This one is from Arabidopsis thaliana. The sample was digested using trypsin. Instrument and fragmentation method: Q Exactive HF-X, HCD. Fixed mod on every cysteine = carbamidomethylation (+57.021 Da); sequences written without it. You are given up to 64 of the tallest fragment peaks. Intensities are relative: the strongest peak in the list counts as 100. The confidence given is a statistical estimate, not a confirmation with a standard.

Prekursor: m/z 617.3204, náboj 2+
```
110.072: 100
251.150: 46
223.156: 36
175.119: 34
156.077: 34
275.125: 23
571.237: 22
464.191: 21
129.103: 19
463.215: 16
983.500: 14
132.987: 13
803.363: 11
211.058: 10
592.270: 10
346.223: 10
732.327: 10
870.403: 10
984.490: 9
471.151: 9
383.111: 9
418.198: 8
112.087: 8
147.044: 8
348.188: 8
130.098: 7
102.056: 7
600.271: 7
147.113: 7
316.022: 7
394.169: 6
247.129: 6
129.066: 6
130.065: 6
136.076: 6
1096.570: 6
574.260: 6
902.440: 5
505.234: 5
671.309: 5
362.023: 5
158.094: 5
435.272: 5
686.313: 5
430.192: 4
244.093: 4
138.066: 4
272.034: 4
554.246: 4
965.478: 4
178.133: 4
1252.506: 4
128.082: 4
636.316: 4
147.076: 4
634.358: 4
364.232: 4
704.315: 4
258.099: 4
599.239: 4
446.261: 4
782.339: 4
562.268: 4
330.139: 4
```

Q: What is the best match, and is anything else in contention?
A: HLIAQAHN[Deamidated]GSGK - confident, 99%

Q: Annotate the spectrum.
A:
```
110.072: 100 immonium H
251.150: 46 b2+
223.156: 36 a2+
175.119: 34 unassigned
156.077: 34 unassigned
275.125: 23 unassigned
571.237: 22 unassigned
464.191: 21 unassigned
129.103: 19 y1-H2O+
463.215: 16 y5+
983.500: 14 y10+
132.987: 13 unassigned
803.363: 11 unassigned
211.058: 10 unassigned
592.270: 10 unassigned
346.223: 10 b3-H2O+
732.327: 10 unassigned
870.403: 10 y9+
984.490: 9 unassigned
471.151: 9 unassigned
383.111: 9 unassigned
418.198: 8 unassigned
112.087: 8 unassigned
147.044: 8 unassigned
348.188: 8 y4+
130.098: 7 unassigned
102.056: 7 unassigned
600.271: 7 y6+
147.113: 7 y1+
316.022: 7 unassigned
394.169: 6 unassigned
247.129: 6 unassigned
129.066: 6 unassigned
130.065: 6 unassigned
136.076: 6 unassigned
1096.570: 6 y11+
574.260: 6 unassigned
902.440: 5 unassigned
505.234: 5 unassigned
671.309: 5 y7+
362.023: 5 unassigned
158.094: 5 unassigned
435.272: 5 b4+
686.313: 5 unassigned
430.192: 4 unassigned
244.093: 4 unassigned
138.066: 4 unassigned
272.034: 4 unassigned
554.246: 4 unassigned
965.478: 4 y10-H2O+
178.133: 4 unassigned
1252.506: 4 unassigned
128.082: 4 unassigned
636.316: 4 unassigned
147.076: 4 unassigned
634.358: 4 b6+
364.232: 4 b3+
704.315: 4 unassigned
258.099: 4 unassigned
599.239: 4 unassigned
446.261: 4 unassigned
782.339: 4 y8-NH3+
562.268: 4 unassigned
330.139: 4 unassigned
```

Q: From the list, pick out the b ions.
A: b2, b3, b4 and b6.

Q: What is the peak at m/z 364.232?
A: Peak m/z 364.232 -> b3+: the first 3 residues (HLI), charge 1+.